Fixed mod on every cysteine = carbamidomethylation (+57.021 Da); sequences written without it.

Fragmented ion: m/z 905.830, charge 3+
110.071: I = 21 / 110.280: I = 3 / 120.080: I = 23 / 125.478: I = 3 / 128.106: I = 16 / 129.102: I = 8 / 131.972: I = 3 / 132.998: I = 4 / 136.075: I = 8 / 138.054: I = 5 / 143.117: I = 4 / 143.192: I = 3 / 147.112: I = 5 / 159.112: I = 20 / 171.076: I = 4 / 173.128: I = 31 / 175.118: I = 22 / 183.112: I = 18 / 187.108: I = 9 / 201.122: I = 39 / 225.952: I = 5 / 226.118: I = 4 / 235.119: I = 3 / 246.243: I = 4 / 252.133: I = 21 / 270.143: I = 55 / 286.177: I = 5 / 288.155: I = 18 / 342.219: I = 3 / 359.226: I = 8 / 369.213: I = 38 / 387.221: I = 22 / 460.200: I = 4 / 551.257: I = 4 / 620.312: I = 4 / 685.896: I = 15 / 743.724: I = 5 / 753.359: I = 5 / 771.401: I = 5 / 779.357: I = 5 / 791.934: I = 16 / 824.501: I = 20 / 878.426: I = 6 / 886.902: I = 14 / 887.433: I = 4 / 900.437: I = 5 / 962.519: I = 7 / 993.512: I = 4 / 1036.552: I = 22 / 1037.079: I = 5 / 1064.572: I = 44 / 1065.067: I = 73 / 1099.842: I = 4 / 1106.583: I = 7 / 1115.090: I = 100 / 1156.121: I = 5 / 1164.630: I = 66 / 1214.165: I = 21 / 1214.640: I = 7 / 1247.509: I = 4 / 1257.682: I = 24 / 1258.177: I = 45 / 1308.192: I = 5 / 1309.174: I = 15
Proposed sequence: VTSVVTGFNNLPDRFKDFLLYLR as its M+1 isotope - 90%
PTMs: none | Elemental formula: C127H196N32O34 | Monoisotopic mass: 2713.4592 Da | Intensity explained: 76% | Protein: N-acetyllactosaminide beta-1,3-N-acetylglucosaminyltransferase 2 (B3GNT2, Q9NY97) | Protein positions: 102-124 | Taxon: Homo sapiens | Residues whose order the peaks leave open: G7-F8, N9-L11, P12-D13, R14-D17, F18-L22
Matched peaks: 175.118: y1, 824.501: y6, 685.896: y10^2, 791.934: y12^2, 962.519: y15^2, 1064.572: y17^2, 1115.090: y18^2, 1164.630: y19^2, 1214.165: y20^2, 1257.682: y21^2, 1308.192: y22^2, 201.122: b2, 288.155: b3, 387.221: b4, 1106.583: y18-NH3^2, 1156.121: y19-NH3^2, 183.112: b2-H2O, 270.143: b3-H2O, 369.213: b4-H2O, 173.128: a2, 359.226: a4, 159.112: SV-CO internal, 187.108: SV internal, 286.177: SVV internal, 120.080: F immonium, 136.075: Y immonium, 1065.067: y17^2 13C, 1258.177: y21^2 13C

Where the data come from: Organism(s): Homo sapiens. Conditions of this sample: material: urine; clinical group: healthy; extract: protein fraction (ultrafiltration retentate, digested); fraction: fraction 7-9; method: LC-MS/MS, Q Exactive. The spectra were recorded with HCD fragmentation.